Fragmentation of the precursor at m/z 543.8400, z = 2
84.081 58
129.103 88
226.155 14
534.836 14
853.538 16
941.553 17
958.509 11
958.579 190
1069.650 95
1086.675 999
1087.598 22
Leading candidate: RIKEAVRSK
Confidence in the match: tentative, 60%
Other candidates: KPKHRHRK (doubtful, 5%)
Different peptides fit this precursor.
Assigned peaks (best match):
84.081 58 imm. K-NH3
129.103 88 y1-H2O
226.155 14 unknown
534.836 14 precursor-H2O++
853.538 16 b7
941.553 17 unknown
958.509 11 unknown
958.579 190 unknown
1069.650 95 unknown
1086.675 999 precursor
1087.598 22 unknown

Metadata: This one is from Homo sapiens. Experimental condition: material: lung tumor tissue; clinical group: non-small cell lung carcinoma; extract: MHC class I immunoprecipitation (W6/32), eluted peptides. Sample preparation did not include digestion with a protease. Note that the instrument was orbitrap.